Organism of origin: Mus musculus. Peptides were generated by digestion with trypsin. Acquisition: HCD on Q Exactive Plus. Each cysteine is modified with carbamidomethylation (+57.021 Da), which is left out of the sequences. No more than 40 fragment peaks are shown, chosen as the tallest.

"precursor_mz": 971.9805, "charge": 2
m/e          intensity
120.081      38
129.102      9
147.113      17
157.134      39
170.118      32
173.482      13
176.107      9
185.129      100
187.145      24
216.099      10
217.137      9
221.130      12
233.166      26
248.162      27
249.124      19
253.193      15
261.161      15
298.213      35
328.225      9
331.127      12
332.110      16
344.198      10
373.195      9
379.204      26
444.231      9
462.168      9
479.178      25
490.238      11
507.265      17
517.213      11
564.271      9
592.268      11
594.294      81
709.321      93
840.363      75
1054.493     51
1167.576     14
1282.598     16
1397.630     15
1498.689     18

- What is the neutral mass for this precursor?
  In daltons, 1941.946, from (m/z − 1.00728) × 2.

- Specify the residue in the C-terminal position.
  It is lysine (K).

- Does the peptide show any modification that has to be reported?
  Yes. To report: hydroxyisobutyrylation on K9.

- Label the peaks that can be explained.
  147.113 -> y1 +K, 248.162 -> y2 +T, 379.204 -> y3 +M, 507.265 -> y4 +Q, 594.294 -> y5 +S, 709.321 -> y6 +D, 840.363 -> y7 +M, 1054.493 -> y8 +K(hib), 1167.576 -> y9 +I, 1282.598 -> y10 +D, 1397.630 -> y11 +D, 1498.689 -> y12 +T, 185.129 -> b2 +LA, 298.213 -> b3 +I, 129.102 -> y1-H2O, 490.238 -> y4-NH3, 157.134 -> a2, 216.099 -> internal-SQ, 221.130 -> internal-FT-CO, 233.166 -> internal-IF-CO, 249.124 -> internal-FT, 261.161 -> internal-IF, 328.225 -> internal-IK(hib), 331.127 -> internal-DSQ, 332.110 -> internal-TDD, 462.168 -> internal-MDSQ, 479.178 -> internal-FTDD, 120.081 -> imm F

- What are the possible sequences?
    LAIFTDDIK(hib)MDSQMTK (0.90)

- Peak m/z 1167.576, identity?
  The signal at m/z 1167.576 is annotated y9: the last 9 residues (IKMDSQMTK), charge 1+.

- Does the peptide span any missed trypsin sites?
  Zero missed sites.

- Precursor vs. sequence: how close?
  From the calculated m/z, 971.9787, an error of +1.9 ppm follows.